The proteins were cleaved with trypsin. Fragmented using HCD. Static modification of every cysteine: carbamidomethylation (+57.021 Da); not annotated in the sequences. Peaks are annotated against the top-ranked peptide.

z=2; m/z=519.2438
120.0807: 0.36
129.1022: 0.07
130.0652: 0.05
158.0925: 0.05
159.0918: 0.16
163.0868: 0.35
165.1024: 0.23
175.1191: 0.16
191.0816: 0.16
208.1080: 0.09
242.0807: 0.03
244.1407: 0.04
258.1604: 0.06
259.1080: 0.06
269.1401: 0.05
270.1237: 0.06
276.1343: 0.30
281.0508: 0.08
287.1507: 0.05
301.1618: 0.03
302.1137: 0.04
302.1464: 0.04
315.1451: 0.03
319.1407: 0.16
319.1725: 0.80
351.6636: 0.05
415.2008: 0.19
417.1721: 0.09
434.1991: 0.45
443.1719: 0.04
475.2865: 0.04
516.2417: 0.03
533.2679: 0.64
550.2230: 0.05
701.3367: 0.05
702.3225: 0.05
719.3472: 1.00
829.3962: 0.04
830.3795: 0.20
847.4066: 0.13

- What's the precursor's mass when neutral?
  1036.473 Da = 2 × (m/z − 1.00728).

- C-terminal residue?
  Arginine (R)

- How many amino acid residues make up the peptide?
  Residues: 8.

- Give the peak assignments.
  imm F 120.0807 | y1-NH3 158.0925 | imm W 159.0918 | a1 163.0868 | y1 175.1191 | b1 191.0816 | y2-H2O 244.1407 | int. QW-CO 287.1507 | y3-H2O 301.1618 | b2-NH3 302.1137 | y3-NH3 302.1464 | int. QW 315.1451 | b2 319.1407 | y3 319.1725 | y6-NH3++ 351.6636 | y7-H2O++ 415.2008 | y4-NH3 417.1721 | y4 434.1991 | y5-NH3 516.2417 | y5 533.2679 | y6-H2O 701.3367 | y6-NH3 702.3225 | y6 719.3472 | y7-H2O 829.3962 | y7-NH3 830.3795 | y7 847.4066

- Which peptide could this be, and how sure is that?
  [+43.0058]-FQWVDGSR
Posterior probability: 0.99

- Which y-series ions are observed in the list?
  y1, y3, y4, y5, y6 and y7.

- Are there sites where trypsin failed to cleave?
  It has none.

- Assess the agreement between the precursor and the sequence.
  The calculated m/z is 519.2436, so the error is +0.4 ppm.